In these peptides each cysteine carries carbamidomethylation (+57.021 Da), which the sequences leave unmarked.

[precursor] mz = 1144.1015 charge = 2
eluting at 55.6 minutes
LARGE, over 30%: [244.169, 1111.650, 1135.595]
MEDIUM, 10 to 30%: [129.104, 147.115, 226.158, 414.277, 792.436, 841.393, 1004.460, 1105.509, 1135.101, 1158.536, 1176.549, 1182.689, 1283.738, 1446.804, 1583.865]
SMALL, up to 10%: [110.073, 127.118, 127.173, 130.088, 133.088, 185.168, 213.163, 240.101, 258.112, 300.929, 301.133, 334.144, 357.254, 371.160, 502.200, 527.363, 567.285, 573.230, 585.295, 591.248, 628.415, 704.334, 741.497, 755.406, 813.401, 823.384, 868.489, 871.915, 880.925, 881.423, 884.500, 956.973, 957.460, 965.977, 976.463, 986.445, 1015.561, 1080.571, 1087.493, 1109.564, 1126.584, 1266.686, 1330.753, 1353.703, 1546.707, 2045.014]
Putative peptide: EQFDALHYTAPGTDLTIGLPK 99%
Calculated mass: 2286.1532 Da
Explained intensity: 87%
Protein match: Aminopeptidase (CKN69_01890, A0A2R7ZYV4)
Protein's organism: Carnobacterium divergens
Precursor neutral mass: 2286.188 Da
Residues the ladder does not order: E1-Q2, F3-D4, P11-D14
Peak annotations: immonium H at 110.073 | y1-H2O at 129.104 | y1-NH3 at 130.088 | y1 at 147.115 | y2-H2O at 226.158 | b2-H2O at 240.101 | y2 at 244.169 | b2 at 258.112 | HY internal at 301.133 | FDA internal at 334.144 | y3 at 357.254 | PGTD internal at 371.160 | y4 at 414.277 | b4-H2O at 502.200 | y5 at 527.363 | PGTDLT internal at 585.295 | b5 at 591.248 | y6 at 628.415 | b6 at 704.334 | y7 at 741.497 | y15++ at 792.436 | a7 at 813.401 | b7-H2O at 823.384 | b7 at 841.393 | b16-H2O++ at 871.915 | b16++ at 880.925 | b16++ M+1 at 881.423 | y17++ at 884.500 | b18-H2O++ at 956.973 | b18-NH3++ at 957.460 | b18++ at 965.977 | a8 at 976.463 | b8-H2O at 986.445 | b8 at 1004.460 | b9-H2O at 1087.493 | b9 at 1105.509 | y11 at 1111.650 | p-H2O++ at 1135.101 | p-NH3++ at 1135.595 | b10-H2O at 1158.536 | b10 at 1176.549 | y12 at 1182.689 | y13 at 1283.738 | y14 at 1446.804 | b14 at 1546.707 | y15 at 1583.865

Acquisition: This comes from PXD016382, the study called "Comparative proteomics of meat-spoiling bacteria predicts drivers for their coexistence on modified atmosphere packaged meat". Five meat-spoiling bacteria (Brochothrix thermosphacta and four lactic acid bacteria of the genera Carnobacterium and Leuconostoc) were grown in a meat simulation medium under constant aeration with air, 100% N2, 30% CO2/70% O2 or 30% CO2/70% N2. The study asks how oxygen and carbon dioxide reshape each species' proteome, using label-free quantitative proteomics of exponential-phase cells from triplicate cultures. Recorded for this sample: material: bacterial cells; medium: meat simulation medium; time: exponential growth phase. Protease for the digest: trypsin. The instrument was Q Exactive HF-X, and the fragmentation method was HCD.